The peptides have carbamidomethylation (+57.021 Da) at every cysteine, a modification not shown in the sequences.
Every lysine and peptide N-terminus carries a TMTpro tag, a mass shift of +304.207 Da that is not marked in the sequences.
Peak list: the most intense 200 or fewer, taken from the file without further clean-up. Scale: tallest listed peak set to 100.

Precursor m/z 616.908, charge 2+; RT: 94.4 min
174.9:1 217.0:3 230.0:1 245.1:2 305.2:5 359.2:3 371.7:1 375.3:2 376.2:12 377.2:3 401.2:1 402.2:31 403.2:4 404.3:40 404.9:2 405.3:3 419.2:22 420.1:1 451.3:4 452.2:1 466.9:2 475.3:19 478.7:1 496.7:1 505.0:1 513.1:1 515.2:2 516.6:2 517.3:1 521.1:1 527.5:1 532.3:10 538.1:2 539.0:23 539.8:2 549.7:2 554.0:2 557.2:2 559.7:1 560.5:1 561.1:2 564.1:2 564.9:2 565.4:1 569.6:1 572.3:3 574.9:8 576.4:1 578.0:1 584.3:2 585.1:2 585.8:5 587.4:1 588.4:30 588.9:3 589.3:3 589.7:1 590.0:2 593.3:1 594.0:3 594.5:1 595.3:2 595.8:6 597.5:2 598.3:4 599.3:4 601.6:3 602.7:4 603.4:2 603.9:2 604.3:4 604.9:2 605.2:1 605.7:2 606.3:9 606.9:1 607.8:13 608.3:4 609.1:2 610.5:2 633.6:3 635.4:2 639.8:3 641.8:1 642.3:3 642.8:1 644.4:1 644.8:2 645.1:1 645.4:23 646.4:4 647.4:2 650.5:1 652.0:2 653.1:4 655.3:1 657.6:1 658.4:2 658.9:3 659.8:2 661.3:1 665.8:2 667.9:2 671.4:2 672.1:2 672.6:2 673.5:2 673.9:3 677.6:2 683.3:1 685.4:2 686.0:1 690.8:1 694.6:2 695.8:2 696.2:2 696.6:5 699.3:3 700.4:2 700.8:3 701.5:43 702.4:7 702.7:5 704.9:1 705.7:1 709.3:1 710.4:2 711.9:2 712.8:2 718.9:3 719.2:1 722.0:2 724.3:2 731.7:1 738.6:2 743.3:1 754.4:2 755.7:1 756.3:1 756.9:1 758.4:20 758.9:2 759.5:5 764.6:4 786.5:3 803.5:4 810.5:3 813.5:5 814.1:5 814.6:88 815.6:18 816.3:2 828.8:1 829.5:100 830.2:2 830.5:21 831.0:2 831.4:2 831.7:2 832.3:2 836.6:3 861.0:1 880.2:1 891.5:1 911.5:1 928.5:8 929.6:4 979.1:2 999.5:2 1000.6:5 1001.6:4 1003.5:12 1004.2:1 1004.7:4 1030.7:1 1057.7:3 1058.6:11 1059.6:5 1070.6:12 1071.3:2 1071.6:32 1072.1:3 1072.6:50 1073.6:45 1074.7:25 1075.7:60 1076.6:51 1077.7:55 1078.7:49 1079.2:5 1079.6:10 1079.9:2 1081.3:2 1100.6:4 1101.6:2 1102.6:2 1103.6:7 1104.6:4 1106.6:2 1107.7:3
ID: VAIIIPFR (0.98)
PTMs: only the fixed ones
Elemental formula: C54[13C]7H102N12[15N]2O12
Theoretical neutral mass: 1231.7977 Da
Cleavages seen: 6 of 7
Ions assigned:
a(1)	376.2
y(3)-NH3	402.2
y(3)-NH3+i	403.2
b(1)	404.3
y(3)	419.2
y(3)+i	420.1
b(2)	475.3
y(4)	532.3
b(3)	588.4
precursor-H2O²⁺	607.8
y(5)	645.4
y(5)+i	646.4
b(4)	701.5
b(4)+i	702.4
y(6)	758.4
b(5)	814.6
b(5)+i	815.6
y(7)	829.5
b(7)	1058.6
b(7)+i	1059.6

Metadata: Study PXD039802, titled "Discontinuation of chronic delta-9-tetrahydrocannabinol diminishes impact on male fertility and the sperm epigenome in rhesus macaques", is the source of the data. Organism of origin: Macaca mulatta. The sample: run type: fraction series; material: seminal fluid; mixed conditions: pre-THC, moderate THC, heavy THC and post-discontinuation samples plus pooled reference. Enzyme used for proteolysis: trypsin. Note that the instrument was Orbitrap Fusion. Fragment masses are of low resolution, good to about 0.5 m/z.